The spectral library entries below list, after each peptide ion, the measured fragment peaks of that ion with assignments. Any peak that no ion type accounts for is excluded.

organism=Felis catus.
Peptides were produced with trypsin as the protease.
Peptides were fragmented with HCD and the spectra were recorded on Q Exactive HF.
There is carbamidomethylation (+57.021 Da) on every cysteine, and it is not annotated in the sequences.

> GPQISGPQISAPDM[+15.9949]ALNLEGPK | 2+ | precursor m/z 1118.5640
155.08,"40" [b2]
226.16,"7" [y2-H2O]
242.11,"7" [int SGP]
244.17,"22" [y2]
255.15,"7" [a3]
265.13,"16" [b3-H2O]
283.14,"100" [b3]
301.19,"51" [y3]
339.20,"18" [int PQI]
370.17,"38" [int SGPQ]
396.23,"30" [b4]
412.22,"8" [y4-H2O]
430.23,"24" [y4]
455.26,"15" [a5]
466.24,"12" [b5-NH3]
483.26,"33" [b5]
540.28,"16" [b6]
543.31,"18" [y5]
544.25,"7" [int PDM[+15.9949]AL]
657.36,"26" [y6]
770.44,"12" [y7]
841.48,"7" [y8]
878.47,"6" [b9]
924.52,"27" [y9-CH4SO]
988.51,"16" [y9]
1136.59,"77" [y11-CH4SO]
1200.60,"64" [y11]
1207.63,"26" [y12-CH4SO]
1271.63,"17" [y12]
1294.66,"61" [y13-CH4SO]
1358.67,"47" [y13]
1407.75,"16" [y14-CH4SO]
1448.70,"7" [b15-H2O]
1471.74,"14" [y14]
1561.75,"20" [b16-H2O]
1689.89,"22" [y17-CH4SO]
1696.87,"15" [y16]
1840.92,"13" [y18]
Probability: 0.99

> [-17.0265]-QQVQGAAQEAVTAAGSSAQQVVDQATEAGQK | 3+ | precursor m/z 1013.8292
212.10,"8" [a2]
228.13,"29" [int QV]
240.10,"50" [b2]
257.12,"19" [int QQ]
257.16,"3" [y2-H2O]
258.11,"8" [int QE]
258.14,"4" [y2-NH3]
285.16,"7" [int VQG]
311.13,"7" [int AQE-H2O]
311.17,"23" [a3]
328.16,"11" [int AQQ]
329.14,"16" [int AQE]
332.19,"27" [y3]
339.17,"47" [b3]
356.20,"15" [int QVQ]
400.18,"9" [int AAQE]
403.23,"40" [y4]
428.22,"5" [int QEAV]
467.23,"23" [b4]
496.25,"3" [a5]
507.22,"13" [b5-NH3]
514.27,"5" [y5-H2O]
524.25,"100" [b5]
532.27,"16" [y5]
567.29,"4" [a6]
578.26,"8" [b6-NH3]
595.28,"47" [b6]
633.32,"23" [y6]
649.30,"3" [b7-NH3]
666.32,"22" [b7]
704.36,"21" [y7]
728.36,"4" [y14-NH3++]
814.40,"4" [y8-H2O]
815.39,"11" [y8-NH3]
832.42,"18" [y8]
906.40,"8" [b9-NH3]
923.42,"19" [b9]
930.43,"4" [y9-NH3]
947.44,"38" [y9]
994.46,"6" [b10]
1046.51,"46" [y10]
1145.58,"23" [y11]
1256.62,"10" [y12-NH3]
1273.64,"11" [y12]
1384.68,"8" [y13-NH3]
1401.70,"8" [y13]
1472.74,"8" [y14]
1559.77,"6" [y15]
1646.80,"5" [y16]
1703.82,"14" [y17]
1774.87,"9" [y18]
1946.96,"7" [y20]
Probability: 0.99

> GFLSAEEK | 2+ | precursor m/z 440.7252
84.04,"4" [E-H2O immonium]
84.08,"8" [K-NH3 immonium]
86.10,"100" [L/I immonium]
102.06,"4" [E immonium]
120.08,"54" [F immonium]
129.10,"14" [y1-H2O]
130.09,"9" [y1-NH3]
131.08,"2" [int SA-CO]
147.11,"18" [y1]
159.08,"7" [int SA]
173.13,"3" [int LS-CO]
177.10,"71" [a2]
183.11,"3" [int LS-H2O]
201.09,"4" [int AE]
201.12,"3" [int LS]
205.10,"16" [b2]
241.08,"1" [int EE-H2O]
258.14,"12" [y2-H2O]
259.09,"3" [int EE]
276.16,"15" [y2]
288.12,"6" [int SAE]
387.19,"8" [y3-H2O]
405.20,"4" [y3]
417.16,"2" [int SAEE]
476.23,"8" [y4]
563.27,"21" [y5]
676.35,"9" [y6]
Probability: 0.99

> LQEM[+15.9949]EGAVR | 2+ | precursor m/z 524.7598
86.10,"100" [L/I immonium]
101.07,"4" [Q immonium]
102.06,"3" [E immonium]
175.12,"23" [y1]
225.12,"15" [b2-NH3]
242.15,"17" [b2]
257.16,"4" [y2-NH3]
274.19,"4" [y2]
402.25,"18" [y4]
459.21,"12" [y8-H2O++]
531.29,"10" [y5]
614.33,"15" [y6-CH4SO]
678.32,"9" [y6]
743.37,"40" [y7-CH4SO]
807.36,"16" [y7]
Probability: 0.99